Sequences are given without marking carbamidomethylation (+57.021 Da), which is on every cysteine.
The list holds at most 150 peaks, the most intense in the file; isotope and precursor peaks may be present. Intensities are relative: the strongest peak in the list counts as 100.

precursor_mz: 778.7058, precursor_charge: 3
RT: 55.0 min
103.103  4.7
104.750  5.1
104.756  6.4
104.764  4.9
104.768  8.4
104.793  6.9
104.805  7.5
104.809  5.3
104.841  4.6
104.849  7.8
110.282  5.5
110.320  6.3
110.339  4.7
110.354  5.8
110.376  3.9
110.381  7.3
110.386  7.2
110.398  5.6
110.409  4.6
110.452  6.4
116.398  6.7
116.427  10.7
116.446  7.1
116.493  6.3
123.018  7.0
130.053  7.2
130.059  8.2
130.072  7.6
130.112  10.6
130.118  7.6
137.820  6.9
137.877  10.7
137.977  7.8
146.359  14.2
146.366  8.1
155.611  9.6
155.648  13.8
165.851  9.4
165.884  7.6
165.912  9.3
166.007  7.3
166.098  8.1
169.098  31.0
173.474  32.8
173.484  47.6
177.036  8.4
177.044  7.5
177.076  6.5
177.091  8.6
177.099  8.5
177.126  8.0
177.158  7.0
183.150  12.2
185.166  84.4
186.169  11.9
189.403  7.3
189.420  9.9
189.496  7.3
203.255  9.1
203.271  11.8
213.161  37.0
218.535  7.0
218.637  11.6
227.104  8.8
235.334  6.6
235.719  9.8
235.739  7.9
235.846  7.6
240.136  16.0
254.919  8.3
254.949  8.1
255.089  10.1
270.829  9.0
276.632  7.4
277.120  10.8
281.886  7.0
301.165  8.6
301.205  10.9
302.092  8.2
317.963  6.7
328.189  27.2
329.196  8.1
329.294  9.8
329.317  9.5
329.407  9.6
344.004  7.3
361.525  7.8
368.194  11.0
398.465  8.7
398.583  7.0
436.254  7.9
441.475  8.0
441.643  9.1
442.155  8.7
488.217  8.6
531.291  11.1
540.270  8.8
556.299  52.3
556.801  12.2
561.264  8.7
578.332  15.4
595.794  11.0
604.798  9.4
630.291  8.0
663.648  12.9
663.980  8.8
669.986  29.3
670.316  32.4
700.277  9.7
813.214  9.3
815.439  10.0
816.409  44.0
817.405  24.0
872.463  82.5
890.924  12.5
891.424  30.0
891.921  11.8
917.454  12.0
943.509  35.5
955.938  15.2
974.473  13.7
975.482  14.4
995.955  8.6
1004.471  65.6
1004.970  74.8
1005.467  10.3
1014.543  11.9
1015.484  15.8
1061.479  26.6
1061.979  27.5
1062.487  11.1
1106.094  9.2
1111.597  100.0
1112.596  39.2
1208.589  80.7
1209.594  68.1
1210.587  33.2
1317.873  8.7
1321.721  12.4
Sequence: IVDPETNEEVPHGTPGEVVCR
Conf.: 0.90
PTMs: only the fixed ones; Elemental formula: C98H156N28O36S; Theoretical neutral mass: 2333.0958 Da; Error: -0.1 ppm; Cleavages seen: 7 of 20; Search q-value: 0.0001; Source protein: AMP-binding enzyme family protein (DVU_3065, Q726P1); Residues: 376-396; Organism: Nitratidesulfovibrio vulgaris; Order not shown by the fragments: I1-V2, P4-E5, T6-V10, P11-H12, P15-R21
Fragment ions: y7 at 816.409 | y8 +T at 917.454 | y9 +G at 974.473 | y11 +PH at 1208.589 | y11++ at 604.798 | y16++ at 890.924 | y19++ +DPE at 1061.479 | b2 +IV at 213.161 | b3 +D at 328.189 | y11-H2O++ at 595.794 | a2 at 185.166 | int. EVVC at 488.217 | int. PETNEE at 700.277 | a2 13C at 186.169 | b3 13C at 329.196 | y7 13C at 817.405 | y9 13C at 975.482 | y19++ 13C at 1061.979 | y19++ 13C2 at 1062.487 | y11 13C at 1209.594

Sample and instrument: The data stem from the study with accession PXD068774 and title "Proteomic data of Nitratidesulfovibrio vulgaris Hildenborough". The sample analysed here came from Nitratidesulfovibrio vulgaris str. Hildenborough. Conditions of this sample: strain: Hildenborough DSM 644; material: whole cell pellet; treatment: no sulfamethoxazole; dose: 0 µM; medium: hydrogen, acetate, sulfate; time: day 31, late stationary phase; extract: tryptic digest of crude extract. Protease used: trypsin. The measurements used Orbitrap Fusion as the mass spectrometer and HCD for fragmentation.